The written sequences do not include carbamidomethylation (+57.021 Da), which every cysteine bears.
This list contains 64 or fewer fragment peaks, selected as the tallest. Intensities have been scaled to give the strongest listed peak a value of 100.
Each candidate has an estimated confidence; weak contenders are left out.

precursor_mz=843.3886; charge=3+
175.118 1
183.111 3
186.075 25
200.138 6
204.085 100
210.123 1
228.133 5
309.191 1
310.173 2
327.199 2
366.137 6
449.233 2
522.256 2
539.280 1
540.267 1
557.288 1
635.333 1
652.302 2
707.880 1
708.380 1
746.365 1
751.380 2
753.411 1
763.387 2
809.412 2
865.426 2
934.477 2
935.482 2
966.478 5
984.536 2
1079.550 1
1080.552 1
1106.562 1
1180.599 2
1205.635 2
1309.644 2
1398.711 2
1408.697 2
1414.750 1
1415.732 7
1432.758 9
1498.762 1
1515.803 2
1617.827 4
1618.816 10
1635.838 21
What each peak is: 449.23 y4; 763.39 y7 +TNV; 1106.56 y10 +ETL; 1205.64 y11 +V; 228.13 b2 +QV; 327.20 b3 +V; 557.29 b5 +ET; 984.54 b9; 746.37 y7-NH3; 210.12 b2-H2O; 309.19 b3-H2O; 310.17 b3-NH3; 539.28 b5-H2O; 540.27 b5-NH3; 753.41 b7-H2O; 1080.55 b10-H2O; 200.14 a2; 186.08 oxonium HexNAc-H2O; 204.09 oxonium HexNAc; 366.14 oxonium HexHexNAc; 1432.76 Y0; 1635.84 Y1
Possible sequences:
* QVVETLTNVN[+1095.3966]STK (confidence 90%)
Modifications: an N-glycan of composition HexNAc3Hex3 on N10
Precursor error: -3.8 ppm
Matched intensity: 76%
From protein: Uncharacterized protein (PTTT1_LOCUS30580, A0A8J9X5B4)
Protein's organism: Phaeodactylum tricornutum
Precursor neutral mass: 2527.144 Da
Stretches of unproven order: Q1-V2, E4-T5, T7-V9, N10-K13

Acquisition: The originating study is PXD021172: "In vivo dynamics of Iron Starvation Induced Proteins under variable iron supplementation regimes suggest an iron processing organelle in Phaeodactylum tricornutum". The sample was sourced from Phaeodactylum tricornutum. Sample conditions: material: cells. Digestion: trypsin. Spectra were acquired on Q Exactive Plus.